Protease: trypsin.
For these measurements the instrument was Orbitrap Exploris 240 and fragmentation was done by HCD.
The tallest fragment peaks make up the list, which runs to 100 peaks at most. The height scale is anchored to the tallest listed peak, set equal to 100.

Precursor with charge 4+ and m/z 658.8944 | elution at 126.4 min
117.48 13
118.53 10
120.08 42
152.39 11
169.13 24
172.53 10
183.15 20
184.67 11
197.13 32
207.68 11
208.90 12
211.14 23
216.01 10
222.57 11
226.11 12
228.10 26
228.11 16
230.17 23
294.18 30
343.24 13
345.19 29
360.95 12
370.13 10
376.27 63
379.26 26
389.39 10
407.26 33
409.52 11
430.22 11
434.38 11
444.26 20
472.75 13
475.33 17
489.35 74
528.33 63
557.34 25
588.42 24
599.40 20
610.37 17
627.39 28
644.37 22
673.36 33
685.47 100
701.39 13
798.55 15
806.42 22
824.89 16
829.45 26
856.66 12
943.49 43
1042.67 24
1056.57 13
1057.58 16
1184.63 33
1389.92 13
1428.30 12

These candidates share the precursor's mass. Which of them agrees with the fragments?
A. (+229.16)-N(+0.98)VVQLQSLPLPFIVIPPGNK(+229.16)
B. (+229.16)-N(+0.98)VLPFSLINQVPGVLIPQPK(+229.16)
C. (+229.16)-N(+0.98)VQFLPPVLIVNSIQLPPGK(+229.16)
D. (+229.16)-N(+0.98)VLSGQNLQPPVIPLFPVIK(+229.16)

D
Matched b and y ions: 3 for A, 4 for B, 4 for C and 15 for D.

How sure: 98%
What each peak is: 120.08 [imm(F)], 169.13 [internal-PV-28], 183.15 [internal-IP-28], 197.13 [internal-PV], 211.14 [internal-IP], 226.11 [internal-QP], 230.17 [whole tag], 294.18 [internal-PPV], 343.24 [y4^2], 345.19 [b1], 376.27 [y1], 407.26 [internal-PPVI], 444.26 [b2], 489.35 [y2], 557.34 [b3], 588.42 [y3], 644.37 [b4], 685.47 [y4], 701.39 [b5], 829.45 [b6], 943.49 [b7], 1042.67 [y7], 1056.57 [b8], 1057.58 [b8 isotope], 1184.63 [b9]